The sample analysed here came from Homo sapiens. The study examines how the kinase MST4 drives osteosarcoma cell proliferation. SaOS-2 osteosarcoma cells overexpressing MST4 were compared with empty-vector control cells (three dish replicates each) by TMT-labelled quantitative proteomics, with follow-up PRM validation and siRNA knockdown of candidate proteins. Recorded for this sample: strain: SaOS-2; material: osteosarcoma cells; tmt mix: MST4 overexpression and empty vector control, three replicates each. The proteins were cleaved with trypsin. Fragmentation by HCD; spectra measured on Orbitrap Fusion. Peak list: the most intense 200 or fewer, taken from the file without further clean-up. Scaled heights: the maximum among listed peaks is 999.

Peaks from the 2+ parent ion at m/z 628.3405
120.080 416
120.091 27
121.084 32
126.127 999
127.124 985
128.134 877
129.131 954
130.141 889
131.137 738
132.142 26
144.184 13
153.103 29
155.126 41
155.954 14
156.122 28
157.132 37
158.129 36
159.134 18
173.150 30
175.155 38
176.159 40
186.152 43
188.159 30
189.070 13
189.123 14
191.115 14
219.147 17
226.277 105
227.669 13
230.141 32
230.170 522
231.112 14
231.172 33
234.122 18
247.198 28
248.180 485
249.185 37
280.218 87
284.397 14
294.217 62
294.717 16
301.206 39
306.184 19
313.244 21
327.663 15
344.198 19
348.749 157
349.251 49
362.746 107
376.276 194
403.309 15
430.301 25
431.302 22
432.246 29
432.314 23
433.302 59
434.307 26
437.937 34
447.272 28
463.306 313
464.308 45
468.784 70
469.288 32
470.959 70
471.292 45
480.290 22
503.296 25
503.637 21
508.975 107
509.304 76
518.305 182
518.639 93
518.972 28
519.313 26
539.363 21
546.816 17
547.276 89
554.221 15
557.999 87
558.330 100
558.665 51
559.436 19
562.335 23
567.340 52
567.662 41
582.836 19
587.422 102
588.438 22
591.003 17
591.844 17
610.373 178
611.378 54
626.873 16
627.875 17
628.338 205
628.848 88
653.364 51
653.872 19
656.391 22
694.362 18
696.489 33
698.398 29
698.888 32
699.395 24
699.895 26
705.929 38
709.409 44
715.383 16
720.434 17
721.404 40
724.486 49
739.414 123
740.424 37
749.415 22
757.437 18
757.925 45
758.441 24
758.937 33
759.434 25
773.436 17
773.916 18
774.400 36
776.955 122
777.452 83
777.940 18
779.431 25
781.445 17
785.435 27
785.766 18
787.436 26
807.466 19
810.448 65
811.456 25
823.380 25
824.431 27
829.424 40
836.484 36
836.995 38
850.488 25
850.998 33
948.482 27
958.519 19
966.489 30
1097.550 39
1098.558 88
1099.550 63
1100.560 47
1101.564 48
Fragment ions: 120.080: Imm-F | 121.084: Imm-F iso1 | 126.127: reporter | 127.124: reporter | 128.134: reporter | 129.131: reporter | 130.141: reporter | 131.137: reporter | 132.142: reporter iso1 | 230.170: whole tag | 231.172: whole tag iso1 | 301.206: b1 | 376.276: y1 | 432.246: b2 | 433.302: y2 | 434.307: y2 iso1 | 547.276: b3 | 562.335: y3 | 628.338: p^2 | 709.409: y4 | 823.380: b5 | 824.431: y5
Match: [TMT6plex]-AMDFEGK[TMT6plex] [secure, 99%]
Theoretical neutral mass: 1254.6684 Da
Matched intensity: 55%
Protein: Nucleosome-remodeling factor subunit BPTF (BPTF, Q12830)
Position in protein: 1398-1404
Observed mass: 1254.666 Da
Order not fixed by the main ion series: none